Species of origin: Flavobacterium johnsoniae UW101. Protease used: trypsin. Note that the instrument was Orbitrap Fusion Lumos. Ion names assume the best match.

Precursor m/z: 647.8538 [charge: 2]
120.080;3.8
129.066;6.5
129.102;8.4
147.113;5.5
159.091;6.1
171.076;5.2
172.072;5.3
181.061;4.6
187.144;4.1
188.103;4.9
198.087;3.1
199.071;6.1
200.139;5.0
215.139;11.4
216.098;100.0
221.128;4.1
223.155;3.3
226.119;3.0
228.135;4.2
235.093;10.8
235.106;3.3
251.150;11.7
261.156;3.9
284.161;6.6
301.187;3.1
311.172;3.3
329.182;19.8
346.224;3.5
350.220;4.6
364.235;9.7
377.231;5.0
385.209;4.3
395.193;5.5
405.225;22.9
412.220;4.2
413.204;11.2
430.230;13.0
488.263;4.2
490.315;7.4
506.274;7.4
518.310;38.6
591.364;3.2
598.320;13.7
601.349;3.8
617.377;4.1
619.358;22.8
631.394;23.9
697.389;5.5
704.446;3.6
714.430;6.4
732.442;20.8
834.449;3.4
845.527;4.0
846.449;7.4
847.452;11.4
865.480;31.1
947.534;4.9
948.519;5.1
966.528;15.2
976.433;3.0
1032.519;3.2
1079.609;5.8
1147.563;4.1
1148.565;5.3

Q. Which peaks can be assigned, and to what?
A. b2 216.098 | int PAVHI 518.310 | y8 865.480 | int PAVHII 631.394 | int PAVH 405.225 | b3 329.182 | y9 966.528 | b6 598.320 | b4 430.230 | int HI 251.150 | int IT 215.139 | b4-17 413.204 | y2 235.093 | int HII 364.235 | b2-17 199.071 | y10 1079.609 | b7 697.389 | y9-18 948.519 | int NI-28 200.139 | b9 947.534 | a2 188.103 | int VHI 350.220 | b4-18 412.220 | int NI 228.135 | int IT-28 187.144 | b8 834.449 | b3-18 311.172 | int HI-28 223.155 | a3 301.187 | b2-18 198.087

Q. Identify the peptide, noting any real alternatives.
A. TNITPAVHIITD (confidence 99%)

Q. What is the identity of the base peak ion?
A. The ion b2 gives the peak at m/z 216.098; it corresponds to the first 2 residues (TN), charge 1+.

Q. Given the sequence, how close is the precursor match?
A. The calculated m/z comes out at 647.8537, for an error of +0.1 ppm.

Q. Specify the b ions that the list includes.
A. b2, b3, b4, b6, b7, b8 and b9.

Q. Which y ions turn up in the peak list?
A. y2, y8, y9 and y10.